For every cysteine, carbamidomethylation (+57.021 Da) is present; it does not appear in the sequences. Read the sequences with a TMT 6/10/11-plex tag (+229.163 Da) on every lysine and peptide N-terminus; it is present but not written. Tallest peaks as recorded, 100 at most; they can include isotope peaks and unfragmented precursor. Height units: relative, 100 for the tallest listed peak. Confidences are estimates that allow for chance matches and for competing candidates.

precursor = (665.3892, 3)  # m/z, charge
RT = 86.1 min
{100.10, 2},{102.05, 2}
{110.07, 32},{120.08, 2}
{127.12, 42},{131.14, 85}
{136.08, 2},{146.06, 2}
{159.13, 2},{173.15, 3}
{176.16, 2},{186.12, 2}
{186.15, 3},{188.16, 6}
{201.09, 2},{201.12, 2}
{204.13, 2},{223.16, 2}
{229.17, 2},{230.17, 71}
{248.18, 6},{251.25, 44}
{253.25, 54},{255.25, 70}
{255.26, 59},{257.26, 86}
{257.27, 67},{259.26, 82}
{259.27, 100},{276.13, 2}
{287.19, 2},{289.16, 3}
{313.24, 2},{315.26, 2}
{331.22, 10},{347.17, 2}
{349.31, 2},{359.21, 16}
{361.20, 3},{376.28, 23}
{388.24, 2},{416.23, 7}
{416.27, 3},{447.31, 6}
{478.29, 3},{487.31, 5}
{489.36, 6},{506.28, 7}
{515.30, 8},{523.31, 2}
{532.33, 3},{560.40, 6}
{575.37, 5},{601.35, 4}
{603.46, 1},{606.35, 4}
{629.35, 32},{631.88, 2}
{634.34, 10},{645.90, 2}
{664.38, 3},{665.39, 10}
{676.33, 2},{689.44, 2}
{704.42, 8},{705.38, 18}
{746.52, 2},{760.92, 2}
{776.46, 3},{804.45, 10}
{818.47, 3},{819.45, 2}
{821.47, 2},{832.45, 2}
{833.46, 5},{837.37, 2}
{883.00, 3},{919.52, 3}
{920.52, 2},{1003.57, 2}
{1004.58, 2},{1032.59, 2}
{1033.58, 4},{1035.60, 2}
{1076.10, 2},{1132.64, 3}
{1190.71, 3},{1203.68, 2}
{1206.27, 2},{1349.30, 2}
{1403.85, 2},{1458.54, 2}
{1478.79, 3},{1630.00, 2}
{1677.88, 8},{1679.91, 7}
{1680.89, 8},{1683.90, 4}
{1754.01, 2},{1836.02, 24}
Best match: EFQAVKEEQAK (high)
Chemical formula: C81[13C]12H151N18[15N]3O26
Calculated mass: 1993.1453 Da
Precursor error: +0.2 ppm
Bond coverage: 10 of 10
Source protein: Vitellogenin (MGAL_10B083961, A0A8B6F3S5)
Precursor neutral mass: 1993.146 Da
Residues the ladder does not order: none
Peak labels: 102.05 imm. E | 120.08 imm. F | 127.12 tag reporter | 131.14 tag reporter | 230.17 intact tag | 331.22 a1 | 359.21 b1 | 376.28 y1 | 447.31 y2 | 478.29 a2 | 506.28 b2 | 575.37 y3 | 606.35 a3 | 634.34 b3 | 665.39 precursor+++ | 704.42 y4 | 705.38 b4 | 776.46 a5 | 804.45 b5 | 818.47 y10++ | 833.46 y5 | 1190.71 y6

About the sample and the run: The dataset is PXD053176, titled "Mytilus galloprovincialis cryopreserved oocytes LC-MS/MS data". The sample was sourced from Mytilus galloprovincialis. The protease used was trypsin. The instrument used was LTQ Orbitrap Elite.